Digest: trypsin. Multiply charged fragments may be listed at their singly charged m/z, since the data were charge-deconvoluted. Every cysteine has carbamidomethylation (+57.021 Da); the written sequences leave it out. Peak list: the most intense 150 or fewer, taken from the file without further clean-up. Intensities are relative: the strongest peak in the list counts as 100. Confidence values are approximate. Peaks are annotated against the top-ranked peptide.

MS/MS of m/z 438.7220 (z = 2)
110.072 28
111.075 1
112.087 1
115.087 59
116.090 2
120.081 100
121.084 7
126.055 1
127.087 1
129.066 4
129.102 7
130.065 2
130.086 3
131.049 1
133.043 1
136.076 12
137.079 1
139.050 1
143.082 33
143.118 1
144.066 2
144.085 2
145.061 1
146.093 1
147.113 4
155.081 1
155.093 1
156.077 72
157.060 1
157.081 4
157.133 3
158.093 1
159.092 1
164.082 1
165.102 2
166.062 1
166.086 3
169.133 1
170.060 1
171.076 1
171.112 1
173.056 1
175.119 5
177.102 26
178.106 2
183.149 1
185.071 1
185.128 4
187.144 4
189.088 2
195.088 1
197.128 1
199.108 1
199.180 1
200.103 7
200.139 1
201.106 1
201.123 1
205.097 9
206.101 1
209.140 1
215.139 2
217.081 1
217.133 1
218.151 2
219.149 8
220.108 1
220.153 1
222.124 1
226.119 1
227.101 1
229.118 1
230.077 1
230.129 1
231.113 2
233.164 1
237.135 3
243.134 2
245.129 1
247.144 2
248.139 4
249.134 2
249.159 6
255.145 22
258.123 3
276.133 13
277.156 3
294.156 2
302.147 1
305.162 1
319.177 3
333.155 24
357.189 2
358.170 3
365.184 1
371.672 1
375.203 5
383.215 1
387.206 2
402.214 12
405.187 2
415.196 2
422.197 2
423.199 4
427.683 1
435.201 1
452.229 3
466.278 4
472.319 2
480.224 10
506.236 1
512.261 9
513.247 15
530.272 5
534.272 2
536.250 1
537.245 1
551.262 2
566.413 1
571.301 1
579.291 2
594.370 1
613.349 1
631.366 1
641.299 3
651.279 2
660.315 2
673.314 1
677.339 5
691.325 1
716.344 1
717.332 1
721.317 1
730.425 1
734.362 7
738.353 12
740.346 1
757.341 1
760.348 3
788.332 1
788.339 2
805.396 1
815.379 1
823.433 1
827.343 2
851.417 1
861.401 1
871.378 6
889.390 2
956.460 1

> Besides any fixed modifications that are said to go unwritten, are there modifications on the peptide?
No.

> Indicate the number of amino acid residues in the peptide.
It contains 8 residues.

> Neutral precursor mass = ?
Using (m/z − 1.00728) × 2, the mass is 875.429 Da.

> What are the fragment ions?
110.072 (immonium H); 111.075 (immonium H isotope); 115.087 (a2); 116.090 (a2 isotope); 120.081 (immonium F); 121.084 (immonium F isotope); 129.066 (internal AG); 143.082 (b2); 144.085 (b2 isotope); 156.077 (y1); 157.081 (y1 isotope); 177.102 (internal GF-CO); 178.106 (internal GF-CO isotope); 200.103 (b3); 201.106 (b3 isotope); 205.097 (internal GF); 206.101 (internal GF isotope); 219.149 (internal FV-CO); 220.153 (internal FV-CO isotope); 237.135 (y2-H2O); 247.144 (internal FV); 248.139 (internal FQ-CO); 255.145 (y2); 276.133 (internal FQ); 333.155 (internal GFQ); 375.203 (internal QFV); 402.214 (y3); 480.224 (internal GFQF); 512.261 (y4-H2O); 513.247 (y4-NH3); 530.272 (y4); 660.315 (y5-NH3); 677.339 (y5); 717.332 (y6-NH3); 734.362 (y6); 805.396 (y7)

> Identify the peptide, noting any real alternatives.
AAGFQFVH
Est. probability: 99%

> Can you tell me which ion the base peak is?
m/z 120.081 is labelled immonium F, which refers to the immonium ion of phenylalanine.